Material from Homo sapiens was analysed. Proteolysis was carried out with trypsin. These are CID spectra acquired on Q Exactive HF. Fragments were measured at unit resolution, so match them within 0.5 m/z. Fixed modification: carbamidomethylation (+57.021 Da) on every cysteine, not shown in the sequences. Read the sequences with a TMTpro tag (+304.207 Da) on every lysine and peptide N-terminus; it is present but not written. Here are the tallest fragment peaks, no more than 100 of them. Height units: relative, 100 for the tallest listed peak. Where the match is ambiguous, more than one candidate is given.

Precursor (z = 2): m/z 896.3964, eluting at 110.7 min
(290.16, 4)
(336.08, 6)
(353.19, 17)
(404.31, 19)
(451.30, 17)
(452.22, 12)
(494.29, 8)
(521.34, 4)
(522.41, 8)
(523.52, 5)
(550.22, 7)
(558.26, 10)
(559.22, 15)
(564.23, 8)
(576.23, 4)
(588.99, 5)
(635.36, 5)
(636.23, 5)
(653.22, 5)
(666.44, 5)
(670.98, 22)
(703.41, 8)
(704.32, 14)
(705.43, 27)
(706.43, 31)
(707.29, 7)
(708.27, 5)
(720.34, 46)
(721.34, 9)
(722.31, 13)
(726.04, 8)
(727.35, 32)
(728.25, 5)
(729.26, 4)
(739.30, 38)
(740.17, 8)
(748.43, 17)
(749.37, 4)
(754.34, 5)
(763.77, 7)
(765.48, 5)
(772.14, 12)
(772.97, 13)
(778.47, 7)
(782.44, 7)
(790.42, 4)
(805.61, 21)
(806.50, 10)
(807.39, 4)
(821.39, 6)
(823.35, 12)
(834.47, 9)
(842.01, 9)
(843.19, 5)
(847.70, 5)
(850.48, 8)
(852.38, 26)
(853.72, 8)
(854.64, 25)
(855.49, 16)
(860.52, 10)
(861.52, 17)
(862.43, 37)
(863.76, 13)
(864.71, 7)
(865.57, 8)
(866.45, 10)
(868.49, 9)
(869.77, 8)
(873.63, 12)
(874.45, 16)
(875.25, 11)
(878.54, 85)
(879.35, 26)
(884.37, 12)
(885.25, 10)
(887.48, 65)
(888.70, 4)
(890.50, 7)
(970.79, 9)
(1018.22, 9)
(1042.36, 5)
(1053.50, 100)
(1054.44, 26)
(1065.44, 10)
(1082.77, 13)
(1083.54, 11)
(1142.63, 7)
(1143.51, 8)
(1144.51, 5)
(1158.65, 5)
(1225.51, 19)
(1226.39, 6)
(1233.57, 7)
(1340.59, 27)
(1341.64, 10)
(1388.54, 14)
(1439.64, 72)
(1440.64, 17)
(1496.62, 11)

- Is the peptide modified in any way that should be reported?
  No modification to report.

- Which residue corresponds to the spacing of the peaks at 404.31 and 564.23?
  The residue matching the gap of 159.92 is cysteine (C) with carbamidomethylation, residue mass 160.03.

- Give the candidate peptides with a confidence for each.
  VCYYYDGDVGNY
Confidence: near certain, 99%

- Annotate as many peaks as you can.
  1053.50 -> b5, 1439.64 -> b9, 887.48 -> precursor-H2O++, 739.30 -> y7, 862.43 -> a4, 727.35 -> b3, 1340.59 -> b8, 1054.44 -> b5 M+1, 404.31 -> b1, 1225.51 -> b7, 353.19 -> y3, 1440.64 -> b9 M+1, 1388.54 -> y11, 722.31 -> y7-NH3, 884.37 -> y8-H2O, 452.22 -> y4, 1496.62 -> b10, 1065.44 -> y9, 1341.64 -> b8 M+1, 740.17 -> y7 M+1, 564.23 -> b2, 890.50 -> b4, 550.22 -> y5-NH3, 1226.39 -> b7 M+1, 336.08 -> y3-NH3, 728.25 -> b3 M+1